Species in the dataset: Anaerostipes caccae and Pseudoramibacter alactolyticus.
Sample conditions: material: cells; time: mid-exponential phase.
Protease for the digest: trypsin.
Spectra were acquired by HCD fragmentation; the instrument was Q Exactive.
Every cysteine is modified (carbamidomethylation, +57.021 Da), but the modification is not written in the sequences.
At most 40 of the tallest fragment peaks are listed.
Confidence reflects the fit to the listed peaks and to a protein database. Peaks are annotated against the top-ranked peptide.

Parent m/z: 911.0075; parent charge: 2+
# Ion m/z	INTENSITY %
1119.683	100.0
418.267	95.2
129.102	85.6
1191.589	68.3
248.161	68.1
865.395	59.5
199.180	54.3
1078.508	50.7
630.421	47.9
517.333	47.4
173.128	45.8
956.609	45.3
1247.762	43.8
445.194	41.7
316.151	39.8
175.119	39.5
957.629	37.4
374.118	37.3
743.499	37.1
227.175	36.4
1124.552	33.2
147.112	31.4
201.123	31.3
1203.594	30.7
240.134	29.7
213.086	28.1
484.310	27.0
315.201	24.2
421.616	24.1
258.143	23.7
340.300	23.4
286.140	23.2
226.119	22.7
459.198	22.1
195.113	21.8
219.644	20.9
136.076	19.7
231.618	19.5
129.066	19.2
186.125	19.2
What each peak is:
- y(10), 1119.683
- y(4), 418.267
- y(1)-H2O, 129.102
- b(10), 1191.589
- y(2), 248.161
- b(7), 865.395
- int. IL-CO, 199.180
- b(9), 1078.508
- y(6), 630.421
- y(5), 517.333
- a(2), 173.128
- y(9), 956.609
- y(11), 1247.762
- b(4), 445.194
- b(3), 316.151
- int. DEE, 374.118
- y(7), 743.499
- int. IL, 227.175
- y(1), 147.112
- b(2), 201.123
- int. EK-H2O, 240.134
- int. EK, 258.143
- Imm-Y, 136.076
Top candidate: SLDEEKYNVILVGITK - very strong
Calculated monoisotopic mass: 1819.9931 Da
Precursor error: +4.0 ppm
Intensity explained: 72%
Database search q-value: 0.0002
Source protein: D-alanine--D-alanine ligase (ddl, B0MEK8)
Residues: 29-44
Stretches of unproven order: S1-L2, N8-V9, G13-I14